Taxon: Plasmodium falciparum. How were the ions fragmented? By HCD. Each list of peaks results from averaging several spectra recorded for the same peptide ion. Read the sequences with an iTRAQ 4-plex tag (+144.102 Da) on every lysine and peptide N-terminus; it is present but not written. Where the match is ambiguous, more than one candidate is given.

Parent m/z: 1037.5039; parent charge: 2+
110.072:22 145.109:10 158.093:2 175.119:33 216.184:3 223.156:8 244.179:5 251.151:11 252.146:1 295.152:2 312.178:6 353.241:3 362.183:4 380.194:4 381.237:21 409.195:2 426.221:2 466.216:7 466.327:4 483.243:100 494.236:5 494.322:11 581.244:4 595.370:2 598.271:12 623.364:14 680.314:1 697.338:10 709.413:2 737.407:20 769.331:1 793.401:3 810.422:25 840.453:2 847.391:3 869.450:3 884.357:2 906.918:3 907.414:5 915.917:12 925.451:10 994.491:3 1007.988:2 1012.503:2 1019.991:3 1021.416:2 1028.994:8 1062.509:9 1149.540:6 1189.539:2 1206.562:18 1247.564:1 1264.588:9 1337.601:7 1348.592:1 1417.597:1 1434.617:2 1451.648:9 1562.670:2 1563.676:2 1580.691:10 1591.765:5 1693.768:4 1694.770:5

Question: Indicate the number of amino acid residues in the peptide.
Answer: Peptide length = 17 residues.

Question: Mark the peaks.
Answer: H immonium 110.07, whole tag 145.11, y1-NH3 158.09, y1 175.12, a1 216.18, HL-CO internal 223.16, b1 244.18, HL internal 251.15, y2-NH3 295.15, y2 312.18, a2 353.24, HLE-H2O internal 362.18, HLE internal 380.19, b2 381.24, y3-NH3 409.20, y3 426.22, y4-NH3 466.22, a3 466.33, y4 483.24, HLEN internal 494.24, b3 494.32, y5-NH3 581.24, a4 595.37, y5 598.27, b4 623.36, y6-NH3 680.31, y6 697.34, a5 709.41, b5 737.41, y7-NH3 793.40, y7 810.42, y15²⁺ 847.39, y16-H2O²⁺ 906.92, y16-H2O²⁺ iso1 907.41, y16²⁺ 915.92, b8-H2O 994.49, b8 1012.50, p-NH3²⁺ 1028.99, y9 1062.51, y11-NH3 1189.54, y11 1206.56, b10-NH3 1247.56, b10 1264.59, y12 1337.60, y13-NH3 1434.62, y13 1451.65, y14-H2O 1562.67, y14-NH3 1563.68, y14 1580.69, b13 1591.77, y15 1693.77, y15 iso1 1694.77

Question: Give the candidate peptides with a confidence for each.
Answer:
  VHLENMGSHDIVDGNHR (0.99)

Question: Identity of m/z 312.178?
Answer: You are looking at y2 at m/z 312.178, which corresponds to the last 2 residues (HR), charge 1+.